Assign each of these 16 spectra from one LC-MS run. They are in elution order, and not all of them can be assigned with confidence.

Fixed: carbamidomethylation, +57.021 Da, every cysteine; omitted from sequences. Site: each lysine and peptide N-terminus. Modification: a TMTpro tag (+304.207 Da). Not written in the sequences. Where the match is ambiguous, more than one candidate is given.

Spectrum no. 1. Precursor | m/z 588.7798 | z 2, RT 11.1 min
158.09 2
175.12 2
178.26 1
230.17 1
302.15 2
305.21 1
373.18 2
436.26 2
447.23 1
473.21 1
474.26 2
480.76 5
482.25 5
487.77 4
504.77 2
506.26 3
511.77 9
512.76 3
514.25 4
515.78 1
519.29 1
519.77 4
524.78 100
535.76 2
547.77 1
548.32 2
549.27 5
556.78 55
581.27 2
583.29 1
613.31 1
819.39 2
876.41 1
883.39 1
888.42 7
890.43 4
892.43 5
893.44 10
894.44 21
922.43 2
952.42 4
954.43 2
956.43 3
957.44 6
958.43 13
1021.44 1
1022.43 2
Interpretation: MM[+15.9949]M[+15.9949]QSGR
Match probability: 0.85
Could also be: M[+15.9949]MM[+15.9949]QSGR, probability 0.05
The site of the modification is ambiguous.
Fragment ions (best match): 158.09 [y1-NH3], 175.12 [y1], 302.15 [y3-NH3], 305.21 [cleaved tag], 436.26 [b1], 447.23 [y4], 519.29 [b2-CH4SO], 556.78 [p-CH4SO++], 583.29 [b2]

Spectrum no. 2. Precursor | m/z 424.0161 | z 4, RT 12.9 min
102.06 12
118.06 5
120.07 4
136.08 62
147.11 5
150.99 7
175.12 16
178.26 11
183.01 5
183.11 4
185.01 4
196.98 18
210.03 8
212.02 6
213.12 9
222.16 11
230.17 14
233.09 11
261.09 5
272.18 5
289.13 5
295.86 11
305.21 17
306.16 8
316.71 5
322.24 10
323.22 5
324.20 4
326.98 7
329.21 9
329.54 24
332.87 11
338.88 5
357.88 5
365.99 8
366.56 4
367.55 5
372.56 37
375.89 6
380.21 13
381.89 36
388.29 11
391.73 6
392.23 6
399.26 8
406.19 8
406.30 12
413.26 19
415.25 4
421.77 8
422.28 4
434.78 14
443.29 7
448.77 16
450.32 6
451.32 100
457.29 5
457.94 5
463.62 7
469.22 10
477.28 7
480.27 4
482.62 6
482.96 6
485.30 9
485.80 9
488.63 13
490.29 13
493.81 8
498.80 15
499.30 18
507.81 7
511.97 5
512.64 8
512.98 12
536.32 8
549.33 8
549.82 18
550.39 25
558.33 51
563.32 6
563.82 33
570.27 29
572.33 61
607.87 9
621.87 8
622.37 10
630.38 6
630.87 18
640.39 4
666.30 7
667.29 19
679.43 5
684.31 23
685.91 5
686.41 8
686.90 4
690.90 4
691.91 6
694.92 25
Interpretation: RGRPAATEVK
Match probability: 0.90
Fragment ions: 102.06 [immonium E], 305.21 [cleaved tag], 329.21 [b3-NH3++], 338.88 [b7+++], 381.89 [b8+++], 413.26 [b5-NH3++], 421.77 [b5++], 448.77 [b6-NH3++], 451.32 [y1], 457.29 [b6++], 498.80 [b7-H2O++], 499.30 [b7-NH3++], 507.81 [b7++], 550.39 [y2], 563.32 [b8-H2O++], 563.82 [b8-NH3++], 572.33 [b8++], 607.87 [y9-H2O++], 621.87 [b9++], 622.37 [b9++ M+1], 679.43 [y3]

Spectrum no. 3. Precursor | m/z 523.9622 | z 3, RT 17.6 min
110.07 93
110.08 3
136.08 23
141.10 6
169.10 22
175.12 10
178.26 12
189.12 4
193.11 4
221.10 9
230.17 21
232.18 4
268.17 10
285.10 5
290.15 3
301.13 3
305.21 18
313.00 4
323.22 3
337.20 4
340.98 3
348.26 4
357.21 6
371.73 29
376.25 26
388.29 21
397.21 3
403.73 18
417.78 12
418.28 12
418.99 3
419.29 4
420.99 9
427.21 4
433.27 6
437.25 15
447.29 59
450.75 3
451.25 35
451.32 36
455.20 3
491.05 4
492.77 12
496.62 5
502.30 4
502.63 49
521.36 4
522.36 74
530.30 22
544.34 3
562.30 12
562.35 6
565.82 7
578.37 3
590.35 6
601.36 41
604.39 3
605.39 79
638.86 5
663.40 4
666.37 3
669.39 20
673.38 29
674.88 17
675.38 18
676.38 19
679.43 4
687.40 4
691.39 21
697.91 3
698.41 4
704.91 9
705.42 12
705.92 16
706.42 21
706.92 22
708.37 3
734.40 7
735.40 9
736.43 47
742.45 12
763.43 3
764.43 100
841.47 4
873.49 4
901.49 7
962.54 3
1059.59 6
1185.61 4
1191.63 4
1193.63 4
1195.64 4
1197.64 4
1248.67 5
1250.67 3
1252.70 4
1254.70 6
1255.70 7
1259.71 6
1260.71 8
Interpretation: AAPGYHM[+15.9949]AK
Match probability: 0.99
Fragment ions: 110.07 [immonium H], 136.08 [immonium Y], 305.21 [cleaved tag], 348.26 [a1], 371.73 [y4-CH4SO++], 376.25 [b1], 403.73 [y4++], 419.29 [a2], 447.29 [b2], 451.25 [b6++], 451.32 [y1], 455.20 [int PGYH], 502.63 [p-CH4SO+++], 522.36 [y2], 530.30 [y7-CH4SO++], 544.34 [b3], 562.30 [y7++], 601.36 [b4], 605.39 [y3-CH4SO], 669.39 [y3], 736.43 [a5], 742.45 [y4-CH4SO], 764.43 [b5], 873.49 [a6], 901.49 [b6], 962.54 [y6-CH4SO], 1059.59 [y7-CH4SO]

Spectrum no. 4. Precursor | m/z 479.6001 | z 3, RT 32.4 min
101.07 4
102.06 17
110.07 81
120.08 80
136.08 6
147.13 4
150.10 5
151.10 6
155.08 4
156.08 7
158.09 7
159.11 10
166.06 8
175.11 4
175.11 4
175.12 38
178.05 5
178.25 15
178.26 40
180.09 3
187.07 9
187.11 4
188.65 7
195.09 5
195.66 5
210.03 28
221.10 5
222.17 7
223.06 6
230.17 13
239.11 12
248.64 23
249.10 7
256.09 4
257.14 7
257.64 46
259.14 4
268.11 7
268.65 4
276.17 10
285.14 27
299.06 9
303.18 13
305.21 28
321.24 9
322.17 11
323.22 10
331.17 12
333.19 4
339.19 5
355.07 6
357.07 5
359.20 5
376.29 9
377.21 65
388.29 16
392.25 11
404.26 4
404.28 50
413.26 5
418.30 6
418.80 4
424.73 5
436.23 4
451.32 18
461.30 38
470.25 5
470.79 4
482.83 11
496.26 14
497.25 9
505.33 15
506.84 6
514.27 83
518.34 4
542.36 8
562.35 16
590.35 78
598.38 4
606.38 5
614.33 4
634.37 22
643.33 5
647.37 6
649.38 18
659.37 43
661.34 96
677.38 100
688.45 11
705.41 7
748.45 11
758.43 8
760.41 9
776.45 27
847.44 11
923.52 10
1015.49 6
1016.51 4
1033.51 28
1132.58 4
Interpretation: VGESVFHTTR
Match probability: 0.99
Fragment ions: 102.06 [immonium E], 110.07 [immonium H], 120.08 [immonium F], 158.09 [y1-NH3], 159.11 [int SV-CO], 175.12 [y1], 187.07 [int GE], 187.11 [int SV], 221.10 [int HT-H2O], 239.11 [int HT], 248.64 [y4-H2O++], 257.14 [int FH-CO], 257.64 [y4++], 259.14 [y2-NH3], 276.17 [y2], 285.14 [int FH], 305.21 [cleaved tag], 322.17 [y5-H2O++], 331.17 [y5++], 359.20 [y3-H2O], 376.29 [a1], 377.21 [y3], 404.28 [b1], 461.30 [b2], 496.26 [y4-H2O], 497.25 [y4-NH3], 514.27 [y4], 562.35 [a3], 590.35 [b3], 643.33 [y5-H2O], 649.38 [a4], 659.37 [b4-H2O], 661.34 [y5], 677.38 [b4], 748.45 [a5], 758.43 [b5-H2O], 760.41 [y6], 776.45 [b5], 847.44 [y7], 923.52 [b6], 1015.49 [y9-H2O], 1033.51 [y9]

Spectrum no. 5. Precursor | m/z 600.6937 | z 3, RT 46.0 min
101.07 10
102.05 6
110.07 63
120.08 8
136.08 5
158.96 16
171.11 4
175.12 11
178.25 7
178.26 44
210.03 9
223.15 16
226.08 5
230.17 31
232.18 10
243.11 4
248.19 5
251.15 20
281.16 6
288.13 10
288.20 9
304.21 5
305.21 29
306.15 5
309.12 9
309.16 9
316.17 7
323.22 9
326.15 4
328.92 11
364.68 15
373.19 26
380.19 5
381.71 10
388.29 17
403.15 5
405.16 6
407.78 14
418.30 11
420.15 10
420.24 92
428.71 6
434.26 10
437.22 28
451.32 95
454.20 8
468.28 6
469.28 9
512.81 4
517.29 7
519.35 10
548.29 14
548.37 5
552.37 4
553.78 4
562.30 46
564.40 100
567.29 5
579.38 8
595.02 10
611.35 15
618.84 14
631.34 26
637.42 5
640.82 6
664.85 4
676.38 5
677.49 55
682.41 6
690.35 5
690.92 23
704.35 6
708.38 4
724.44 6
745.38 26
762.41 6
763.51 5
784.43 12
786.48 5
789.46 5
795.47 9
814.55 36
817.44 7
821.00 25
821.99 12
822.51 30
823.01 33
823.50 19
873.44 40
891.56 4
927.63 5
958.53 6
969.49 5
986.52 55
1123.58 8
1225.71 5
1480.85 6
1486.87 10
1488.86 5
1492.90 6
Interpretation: DPNNQLHIIK
Match probability: 0.99
Fragment ions: 101.07 [immonium Q], 110.07 [immonium H], 223.15 [int LH-CO], 243.11 [int NQ], 251.15 [int LH], 305.21 [cleaved tag], 326.15 [int PNN], 407.78 [y4++], 420.24 [b1], 451.32 [y1], 454.20 [int PNNQ], 517.29 [b2], 553.78 [b7-NH3++], 562.30 [b7++], 564.40 [y2], 567.29 [int PNNQL], 595.02 [p-NH3+++], 618.84 [b8++], 631.34 [b3], 677.49 [y3], 682.41 [y9-NH3++], 690.92 [y9++], 704.35 [int PNNQLH], 745.38 [b4], 814.55 [y4], 873.44 [b5], 927.63 [y5], 958.53 [a6], 969.49 [b6-NH3], 986.52 [b6], 1123.58 [b7]

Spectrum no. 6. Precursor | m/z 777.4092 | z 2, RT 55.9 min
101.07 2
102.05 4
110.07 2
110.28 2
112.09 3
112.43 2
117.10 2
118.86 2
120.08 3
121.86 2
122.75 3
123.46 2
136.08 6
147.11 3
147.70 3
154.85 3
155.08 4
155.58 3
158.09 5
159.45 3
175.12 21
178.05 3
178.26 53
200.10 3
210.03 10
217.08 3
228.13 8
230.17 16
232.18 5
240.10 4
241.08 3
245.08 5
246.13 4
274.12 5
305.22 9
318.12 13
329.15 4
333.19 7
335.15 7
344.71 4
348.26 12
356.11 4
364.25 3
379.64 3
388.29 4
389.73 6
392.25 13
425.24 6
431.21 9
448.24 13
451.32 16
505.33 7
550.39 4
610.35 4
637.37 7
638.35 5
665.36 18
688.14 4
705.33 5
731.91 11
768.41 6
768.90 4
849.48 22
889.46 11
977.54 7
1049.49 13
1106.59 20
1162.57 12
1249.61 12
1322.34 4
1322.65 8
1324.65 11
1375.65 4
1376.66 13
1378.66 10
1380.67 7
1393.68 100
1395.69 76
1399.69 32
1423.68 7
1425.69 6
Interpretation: SLCLAQEICR
Match probability: 0.99
Fragment ions: 101.07 [immonium Q], 102.05 [immonium E], 112.09 [immonium R-NH3], 158.09 [y1-NH3], 175.12 [y1], 305.22 [cleaved tag], 318.12 [y2-NH3], 329.15 [int AQE], 335.15 [y2], 364.25 [a1], 392.25 [b1], 431.21 [y3-NH3], 448.24 [y3], 505.33 [b2], 637.37 [a3], 665.36 [b3], 705.33 [y5], 768.41 [p-H2O++], 768.90 [p-NH3++], 849.48 [b5], 889.46 [y7], 977.54 [b6], 1049.49 [y8], 1106.59 [b7], 1162.57 [y9]

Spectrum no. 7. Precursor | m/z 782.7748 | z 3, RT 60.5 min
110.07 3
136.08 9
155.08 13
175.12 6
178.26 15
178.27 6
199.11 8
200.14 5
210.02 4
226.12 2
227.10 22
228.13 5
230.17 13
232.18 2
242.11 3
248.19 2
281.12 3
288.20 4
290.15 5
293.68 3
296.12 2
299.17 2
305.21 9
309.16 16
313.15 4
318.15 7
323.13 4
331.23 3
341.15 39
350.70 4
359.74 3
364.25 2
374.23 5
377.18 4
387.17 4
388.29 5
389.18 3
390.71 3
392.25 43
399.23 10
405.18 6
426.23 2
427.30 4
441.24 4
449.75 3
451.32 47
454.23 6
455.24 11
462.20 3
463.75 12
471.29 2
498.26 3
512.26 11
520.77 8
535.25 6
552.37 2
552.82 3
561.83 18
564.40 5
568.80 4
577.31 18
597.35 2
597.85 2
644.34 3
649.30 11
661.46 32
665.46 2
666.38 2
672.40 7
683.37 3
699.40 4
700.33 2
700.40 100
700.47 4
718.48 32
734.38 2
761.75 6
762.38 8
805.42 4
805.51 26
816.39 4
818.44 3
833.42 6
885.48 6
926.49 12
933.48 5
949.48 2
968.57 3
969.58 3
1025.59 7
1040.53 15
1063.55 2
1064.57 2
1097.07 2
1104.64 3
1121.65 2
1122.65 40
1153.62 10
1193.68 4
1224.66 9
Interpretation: SPPNPENIAPGYSGPLK
Match probability: 0.99
Fragment ions: 136.08 [immonium Y], 155.08 [int PG], 199.11 [int PE-CO], 200.14 [int NI-CO], 226.12 [int APG], 227.10 [int PE], 228.13 [int NI], 242.11 [int SGP], 299.17 [int NIA], 305.21 [cleaved tag], 309.16 [int PPN], 318.15 [int PGY], 323.13 [int NPE-H2O], 331.23 [y3++], 341.15 [int NPE], 359.74 [y4++], 364.25 [a1], 389.18 [int APGY], 392.25 [b1], 405.18 [int PGYS], 451.32 [y1], 454.23 [int PENI], 462.20 [int PGYSG], 471.29 [b2-H2O], 535.25 [int PPNPE], 552.82 [y8-H2O++], 561.83 [y8++], 564.40 [y2], 597.35 [y9++], 597.85 [y9++ M+1], 649.30 [int PPNPEN], 661.46 [y3], 672.40 [a4], 683.37 [b4-NH3], 700.40 [b4], 700.47 [y4-H2O], 718.48 [y4], 805.51 [y5], 926.49 [b6], 968.57 [y6], 969.58 [y6 M+1], 1025.59 [y7], 1040.53 [b7], 1104.64 [y8-H2O], 1122.65 [y8], 1153.62 [b8], 1193.68 [y9], 1224.66 [b9]

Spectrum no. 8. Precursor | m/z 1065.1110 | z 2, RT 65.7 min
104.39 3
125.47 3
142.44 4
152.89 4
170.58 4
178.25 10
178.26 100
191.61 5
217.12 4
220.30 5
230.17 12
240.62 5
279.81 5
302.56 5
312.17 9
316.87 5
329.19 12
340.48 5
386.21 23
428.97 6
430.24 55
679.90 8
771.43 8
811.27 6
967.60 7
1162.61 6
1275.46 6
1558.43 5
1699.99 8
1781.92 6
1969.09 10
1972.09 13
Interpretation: TKEVYELLDTPGR
Match probability: 0.90
Fragment ions: 312.17 [y3-NH3], 329.19 [y3], 386.21 [y7++], 430.24 [y4], 679.90 [b6++], 771.43 [y7], 967.60 [b3], 1162.61 [y10], 1699.99 [b9]

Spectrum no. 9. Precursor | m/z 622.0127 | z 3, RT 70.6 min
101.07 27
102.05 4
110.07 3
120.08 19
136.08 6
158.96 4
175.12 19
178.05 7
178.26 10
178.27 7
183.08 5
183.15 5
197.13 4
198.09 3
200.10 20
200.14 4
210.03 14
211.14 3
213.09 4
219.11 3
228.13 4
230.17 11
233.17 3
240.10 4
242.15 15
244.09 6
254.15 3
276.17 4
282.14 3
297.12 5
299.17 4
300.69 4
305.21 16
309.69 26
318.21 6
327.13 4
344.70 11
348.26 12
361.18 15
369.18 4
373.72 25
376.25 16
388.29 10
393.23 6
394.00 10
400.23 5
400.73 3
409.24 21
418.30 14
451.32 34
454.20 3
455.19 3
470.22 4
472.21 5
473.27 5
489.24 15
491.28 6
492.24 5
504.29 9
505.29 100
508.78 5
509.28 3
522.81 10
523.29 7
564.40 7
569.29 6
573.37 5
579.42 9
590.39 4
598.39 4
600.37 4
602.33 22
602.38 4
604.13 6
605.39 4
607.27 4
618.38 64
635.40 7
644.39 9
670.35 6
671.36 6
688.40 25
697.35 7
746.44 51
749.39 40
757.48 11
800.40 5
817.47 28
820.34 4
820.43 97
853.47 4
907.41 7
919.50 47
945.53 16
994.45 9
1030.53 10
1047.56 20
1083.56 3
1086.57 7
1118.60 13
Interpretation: AELQAQVAFLQGER
Match probability: 0.99
Fragment ions: 101.07 [immonium Q], 102.05 [immonium E], 120.08 [immonium F], 175.12 [y1], 200.10 [int QA], 200.14 [int QV-CO], 219.11 [int AF], 228.13 [int QV], 242.15 [int LQ], 299.17 [int AQV], 305.21 [cleaved tag], 348.26 [a1], 361.18 [y3], 376.25 [b1], 472.21 [y4-NH3], 489.24 [y4], 505.29 [b2], 590.39 [a3], 600.37 [b3-H2O], 602.33 [y5], 618.38 [b3], 746.44 [b4], 749.39 [y6], 817.47 [b5], 820.43 [y7], 919.50 [y8], 945.53 [b6], 1030.53 [y9-NH3], 1047.56 [y9], 1118.60 [y10]
Likely co-fragmented peptide: IPELLSGGSVDSETR, charge 3, m/z 622.01; its peaks: 276.17 [y2], 492.24 [y4], 607.27 [y5], 644.39 [b3], 757.48 [b4], 907.41 [y9], 994.45 [y10]

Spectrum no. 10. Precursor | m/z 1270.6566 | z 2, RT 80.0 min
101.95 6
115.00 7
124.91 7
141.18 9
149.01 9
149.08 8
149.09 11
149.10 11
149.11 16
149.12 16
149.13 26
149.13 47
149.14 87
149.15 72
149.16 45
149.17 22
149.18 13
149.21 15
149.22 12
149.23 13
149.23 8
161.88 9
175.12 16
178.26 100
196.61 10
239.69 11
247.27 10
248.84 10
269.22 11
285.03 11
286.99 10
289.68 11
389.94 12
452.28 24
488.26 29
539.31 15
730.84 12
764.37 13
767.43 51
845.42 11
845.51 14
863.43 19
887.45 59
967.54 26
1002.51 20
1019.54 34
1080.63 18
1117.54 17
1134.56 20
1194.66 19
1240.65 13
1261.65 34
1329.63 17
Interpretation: FSLDTVINPDDRVFEQGGAR
Match probability: 0.99
Fragment ions: 175.12 [y1], 452.28 [b1], 488.26 [y5], 539.31 [b2], 730.84 [y13++], 764.37 [y7], 767.43 [b4], 845.42 [y8-H2O], 863.43 [y8], 887.45 [y16++], 967.54 [b6], 1002.51 [y9-NH3], 1019.54 [y9], 1080.63 [b7], 1117.54 [y10-NH3], 1134.56 [y10], 1194.66 [b8], 1261.65 [p-H2O++], 1329.63 [y12-NH3]

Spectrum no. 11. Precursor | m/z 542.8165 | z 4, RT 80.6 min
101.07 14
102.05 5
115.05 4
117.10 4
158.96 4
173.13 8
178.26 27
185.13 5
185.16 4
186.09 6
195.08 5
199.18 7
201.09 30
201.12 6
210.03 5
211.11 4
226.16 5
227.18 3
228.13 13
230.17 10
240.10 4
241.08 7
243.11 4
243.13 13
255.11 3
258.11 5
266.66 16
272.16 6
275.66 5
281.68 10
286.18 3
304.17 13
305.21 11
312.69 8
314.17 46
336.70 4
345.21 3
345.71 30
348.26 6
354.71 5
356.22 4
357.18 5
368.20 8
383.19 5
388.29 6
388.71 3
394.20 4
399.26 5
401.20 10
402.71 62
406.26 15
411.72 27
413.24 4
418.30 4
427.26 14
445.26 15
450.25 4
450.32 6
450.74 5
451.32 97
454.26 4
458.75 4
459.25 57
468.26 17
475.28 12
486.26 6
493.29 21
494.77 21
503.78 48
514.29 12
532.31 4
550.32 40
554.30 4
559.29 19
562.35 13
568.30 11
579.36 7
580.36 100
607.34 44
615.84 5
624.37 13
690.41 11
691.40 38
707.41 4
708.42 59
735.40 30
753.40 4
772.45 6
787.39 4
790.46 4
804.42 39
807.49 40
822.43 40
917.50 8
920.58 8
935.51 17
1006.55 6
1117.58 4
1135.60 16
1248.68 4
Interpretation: TSGGQSLAELIVQEK
Match probability: 0.99
Fragment ions: 101.07 [immonium Q], 102.05 [immonium E], 115.05 [int GG], 173.13 [int SL-CO], 185.13 [int LA], 186.09 [int GQ], 199.18 [int LI-CO], 201.09 [int AE], 201.12 [int SL], 226.16 [y1++], 227.18 [int LI], 228.13 [int VQ], 240.10 [int QE-H2O], 243.11 [int GGQ], 243.13 [int EL], 258.11 [int QE], 272.16 [int SLA], 281.68 [y2-H2O++], 305.21 [cleaved tag], 314.17 [int LAE], 345.71 [y3-H2O++], 354.71 [y3++], 356.22 [int ELI], 357.18 [int VQE], 401.20 [int SLAE], 406.26 [b1], 427.26 [int LAEL], 451.32 [y1], 475.28 [b2-H2O], 493.29 [b2], 532.31 [b3-H2O], 550.32 [b3], 562.35 [y2-H2O], 580.36 [y2], 607.34 [b4], 690.41 [y3-H2O], 691.40 [y3-NH3], 707.41 [a5], 708.42 [y3], 735.40 [b5], 772.45 [y11-H2O++], 790.46 [y4-NH3], 804.42 [b6-H2O], 807.49 [y4], 822.43 [b6], 917.50 [b7-H2O], 920.58 [y5], 935.51 [b7], 1006.55 [b8], 1117.58 [b9-H2O], 1135.60 [b9], 1248.68 [b10]

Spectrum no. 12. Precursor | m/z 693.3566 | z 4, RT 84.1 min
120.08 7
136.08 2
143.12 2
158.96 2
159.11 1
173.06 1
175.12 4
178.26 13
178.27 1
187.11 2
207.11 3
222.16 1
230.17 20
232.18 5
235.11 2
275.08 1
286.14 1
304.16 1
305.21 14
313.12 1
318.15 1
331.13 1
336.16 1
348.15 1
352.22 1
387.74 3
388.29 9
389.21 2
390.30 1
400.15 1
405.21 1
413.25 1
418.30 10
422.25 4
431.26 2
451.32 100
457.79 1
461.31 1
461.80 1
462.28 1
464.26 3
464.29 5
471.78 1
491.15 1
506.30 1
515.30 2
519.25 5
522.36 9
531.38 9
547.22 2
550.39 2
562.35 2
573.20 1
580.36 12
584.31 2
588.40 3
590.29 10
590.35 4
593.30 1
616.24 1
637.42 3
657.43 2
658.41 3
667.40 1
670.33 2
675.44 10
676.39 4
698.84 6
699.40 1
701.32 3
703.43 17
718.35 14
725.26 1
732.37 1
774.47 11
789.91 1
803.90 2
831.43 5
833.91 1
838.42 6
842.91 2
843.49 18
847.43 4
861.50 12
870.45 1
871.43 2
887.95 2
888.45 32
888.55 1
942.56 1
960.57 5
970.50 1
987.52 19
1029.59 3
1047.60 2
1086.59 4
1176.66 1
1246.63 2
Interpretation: LLGDASVSFTDNCVVGIQANTER
Match probability: 0.99
Fragment ions: 120.08 [immonium F], 175.12 [y1], 286.14 [int LGD], 304.16 [y2], 305.21 [cleaved tag], 313.12 [int TDN-H2O], 318.15 [int SFT-H2O], 331.13 [int TDN], 336.16 [int SFT], 390.30 [a1], 405.21 [y3], 418.30 [b1], 491.15 [int TDNC], 519.25 [y4], 531.38 [b2], 588.40 [b3], 590.29 [y5], 701.32 [y6-NH3], 703.43 [b4], 718.35 [y6], 774.47 [b5], 831.43 [y7], 843.49 [b6-H2O], 861.50 [b6], 870.45 [y8-H2O], 871.43 [y8-NH3], 888.45 [y8], 942.56 [b7-H2O], 960.57 [b7], 970.50 [y9-NH3], 987.52 [y9], 1029.59 [b8-H2O], 1047.60 [b8], 1086.59 [y10], 1176.66 [b9-H2O], 1246.63 [y11]

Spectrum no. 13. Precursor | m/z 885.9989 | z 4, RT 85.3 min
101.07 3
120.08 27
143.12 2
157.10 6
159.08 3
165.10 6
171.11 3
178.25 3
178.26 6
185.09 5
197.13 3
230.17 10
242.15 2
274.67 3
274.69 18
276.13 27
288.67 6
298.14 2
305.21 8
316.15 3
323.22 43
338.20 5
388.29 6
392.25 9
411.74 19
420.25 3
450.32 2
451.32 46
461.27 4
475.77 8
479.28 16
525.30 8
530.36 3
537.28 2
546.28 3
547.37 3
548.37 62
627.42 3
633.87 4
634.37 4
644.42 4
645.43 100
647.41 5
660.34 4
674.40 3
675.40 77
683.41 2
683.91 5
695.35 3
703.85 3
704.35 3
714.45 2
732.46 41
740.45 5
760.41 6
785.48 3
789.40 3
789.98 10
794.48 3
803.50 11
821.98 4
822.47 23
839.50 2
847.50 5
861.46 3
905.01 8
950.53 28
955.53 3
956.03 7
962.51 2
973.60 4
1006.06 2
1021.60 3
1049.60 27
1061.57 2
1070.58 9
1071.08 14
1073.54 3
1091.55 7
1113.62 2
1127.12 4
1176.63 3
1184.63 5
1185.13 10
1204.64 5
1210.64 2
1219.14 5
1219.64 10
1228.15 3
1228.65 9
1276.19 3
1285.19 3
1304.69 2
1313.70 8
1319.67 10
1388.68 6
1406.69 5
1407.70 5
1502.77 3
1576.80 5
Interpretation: SSPVFQVPKDDTTELDSLGLASPPK
Match probability: 0.99
Fragment ions: 101.07 [immonium Q], 120.08 [immonium F], 143.12 [int LG-CO], 157.10 [int SP-CO], 159.08 [int AS], 171.11 [int LG], 185.09 [int SP], 197.13 [int PV], 242.15 [int GLA], 274.69 [y2++], 276.13 [int FQ], 298.14 [int LDS-H2O], 305.21 [cleaved tag], 316.15 [int LDS], 323.22 [y3++], 392.25 [b1], 451.32 [y1], 461.27 [b2-H2O], 479.28 [b2], 530.36 [y2-H2O], 548.37 [y2], 627.42 [y3-H2O], 645.43 [y3], 647.41 [a4], 675.40 [b4], 714.45 [y4-H2O], 732.46 [y4], 760.41 [int PKDD], 785.48 [y5-H2O], 789.98 [b9++], 794.48 [a5], 803.50 [y5], 822.47 [b5], 847.50 [b10++], 861.46 [int PKDDT], 905.01 [b11++], 950.53 [b6], 955.53 [b12++], 956.03 [b12++ M+1], 962.51 [int PKDDTT], 973.60 [y7], 1006.06 [b13++], 1021.60 [a7], 1049.60 [b7], 1061.57 [b14-H2O++], 1070.58 [b14++], 1071.08 [b14++ M+1], 1127.12 [b15++], 1184.63 [b16++], 1185.13 [b16++ M+1], 1219.14 [b17-H2O++], 1219.64 [b17-NH3++], 1228.15 [b17++], 1228.65 [b17++ M+1], 1304.69 [b19-NH3++]

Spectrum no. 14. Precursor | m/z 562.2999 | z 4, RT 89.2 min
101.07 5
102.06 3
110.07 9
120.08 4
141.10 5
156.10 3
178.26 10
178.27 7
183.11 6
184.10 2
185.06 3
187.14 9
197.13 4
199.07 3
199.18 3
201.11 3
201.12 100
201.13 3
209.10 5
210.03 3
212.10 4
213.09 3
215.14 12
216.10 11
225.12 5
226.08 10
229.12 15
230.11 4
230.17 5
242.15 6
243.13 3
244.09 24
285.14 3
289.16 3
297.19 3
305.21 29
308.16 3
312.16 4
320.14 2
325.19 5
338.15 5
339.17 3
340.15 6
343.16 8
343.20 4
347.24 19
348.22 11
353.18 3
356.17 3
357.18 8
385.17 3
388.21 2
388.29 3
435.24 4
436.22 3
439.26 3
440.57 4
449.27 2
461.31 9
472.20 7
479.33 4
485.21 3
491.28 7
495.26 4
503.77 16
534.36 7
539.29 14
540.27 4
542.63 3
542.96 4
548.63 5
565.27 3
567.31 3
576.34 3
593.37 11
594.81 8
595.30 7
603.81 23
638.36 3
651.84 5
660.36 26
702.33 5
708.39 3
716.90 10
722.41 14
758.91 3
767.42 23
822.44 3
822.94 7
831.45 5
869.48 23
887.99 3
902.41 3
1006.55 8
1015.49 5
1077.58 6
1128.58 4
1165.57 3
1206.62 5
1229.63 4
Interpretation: DLNELQTLIEAHFENR
Match probability: 0.90
Fragment ions: 101.07 [immonium Q], 102.06 [immonium E], 110.07 [immonium H], 120.08 [immonium F], 289.16 [y2], 305.21 [cleaved tag], 339.17 [y8+++], 343.16 [y5-NH3++], 565.27 [y4], 702.33 [y5], 902.41 [y7], 1015.49 [y8], 1128.58 [y9], 1229.63 [y10]

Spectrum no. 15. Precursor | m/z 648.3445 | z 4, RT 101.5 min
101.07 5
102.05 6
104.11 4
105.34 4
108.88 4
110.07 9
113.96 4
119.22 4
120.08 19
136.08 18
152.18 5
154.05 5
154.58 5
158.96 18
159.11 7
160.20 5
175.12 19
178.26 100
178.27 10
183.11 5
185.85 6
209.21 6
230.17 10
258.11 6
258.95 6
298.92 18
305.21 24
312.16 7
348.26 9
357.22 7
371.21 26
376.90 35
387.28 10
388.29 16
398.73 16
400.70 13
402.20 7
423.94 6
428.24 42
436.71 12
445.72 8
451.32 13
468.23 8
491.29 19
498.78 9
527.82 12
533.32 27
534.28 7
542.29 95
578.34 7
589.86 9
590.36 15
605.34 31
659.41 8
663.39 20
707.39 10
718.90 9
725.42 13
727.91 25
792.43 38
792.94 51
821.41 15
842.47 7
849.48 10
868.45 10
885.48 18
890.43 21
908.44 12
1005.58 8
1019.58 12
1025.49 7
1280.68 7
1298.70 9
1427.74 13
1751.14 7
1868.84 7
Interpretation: WNTDSVEEFLSEKLER
Match probability: 0.99
Fragment ions: 102.05 [immonium E], 120.08 [immonium F], 175.12 [y1], 305.21 [cleaved tag], 491.29 [b1], 533.32 [y6++], 589.86 [y7++], 605.34 [b2], 663.39 [y8++], 718.90 [y9-H2O++], 727.91 [y9++], 792.43 [y10++], 792.94 [y10++ M+1], 821.41 [b4], 885.48 [y12++], 890.43 [b5-H2O], 908.44 [b5]

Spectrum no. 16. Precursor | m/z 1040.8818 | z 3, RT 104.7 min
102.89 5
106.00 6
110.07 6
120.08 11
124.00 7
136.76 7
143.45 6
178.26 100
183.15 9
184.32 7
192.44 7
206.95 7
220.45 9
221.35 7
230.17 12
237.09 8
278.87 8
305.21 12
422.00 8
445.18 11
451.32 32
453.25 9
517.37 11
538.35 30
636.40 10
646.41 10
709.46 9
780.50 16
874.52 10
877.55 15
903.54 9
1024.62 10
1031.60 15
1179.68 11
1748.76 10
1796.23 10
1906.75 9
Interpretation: LVESGIQFMDEPEM[+15.9949]AVFLQNAK
Match probability: 0.45
Could also be: LVESGIQFM[+15.9949]DEPEMAVFLQNAK, probability 0.45
The site of the modification is ambiguous.
Fragment ions (best match): 120.08 [immonium F], 305.21 [cleaved tag], 445.18 [int PEM[+15.9949]A], 451.32 [y1], 517.37 [b2], 636.40 [y3], 646.41 [b3], 877.55 [y5], 903.54 [b6], 1024.62 [y6], 1031.60 [b7]

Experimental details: Sample from Mus musculus. Experimental condition: material: heart. For digestion, trypsin was used. Data were collected with HCD fragmentation on Orbitrap Fusion Lumos.